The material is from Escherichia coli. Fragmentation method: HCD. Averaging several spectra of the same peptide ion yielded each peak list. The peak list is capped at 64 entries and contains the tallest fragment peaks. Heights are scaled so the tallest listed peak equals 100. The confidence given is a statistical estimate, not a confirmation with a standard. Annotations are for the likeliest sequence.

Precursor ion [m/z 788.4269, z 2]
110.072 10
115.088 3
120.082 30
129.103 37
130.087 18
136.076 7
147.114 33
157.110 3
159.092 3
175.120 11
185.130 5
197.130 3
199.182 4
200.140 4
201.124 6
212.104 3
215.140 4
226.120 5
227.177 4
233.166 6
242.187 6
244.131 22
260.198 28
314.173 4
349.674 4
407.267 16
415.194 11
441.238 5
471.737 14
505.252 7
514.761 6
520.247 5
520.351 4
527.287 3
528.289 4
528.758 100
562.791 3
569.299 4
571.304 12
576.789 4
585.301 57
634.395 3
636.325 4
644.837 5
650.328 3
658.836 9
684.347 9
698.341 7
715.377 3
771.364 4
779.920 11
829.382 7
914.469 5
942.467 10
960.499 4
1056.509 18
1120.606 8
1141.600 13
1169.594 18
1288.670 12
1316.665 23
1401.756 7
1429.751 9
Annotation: b8^2 = 528.758; b9^2 = 585.301; y1-H2O = 129.103; y1 = 147.114; immonium F = 120.082; y2 = 260.198; b10 = 1316.665; y1-NH3 = 130.087; b9 = 1169.594; b8 = 1056.509; y3 = 407.267; b7^2 = 471.737; a9 = 1141.600; a10 = 1288.670; precursor-NH3^2 = 779.920; b6^2 = 415.194; immonium H = 110.072; b7 = 942.467; b10^2 = 658.836; b11 = 1429.751; a11 = 1401.756; b5 = 698.341; b6 = 829.382; y2-H2O = 242.187; b8-NH3^2 = 520.247; a7 = 914.469; b3 = 441.238; b9-NH3^2 = 576.789; y4 = 520.351; b4 = 569.299; b11^2 = 715.377; y5 = 634.395; b10-NH3^2 = 650.328
Proposed sequence: RFHQEMLNLFLK (99%)
Elemental formula: C73H114N20O17S; Matched intensity: 76%; Bonds covered: 9 of 11; Taxon: Escherichia coli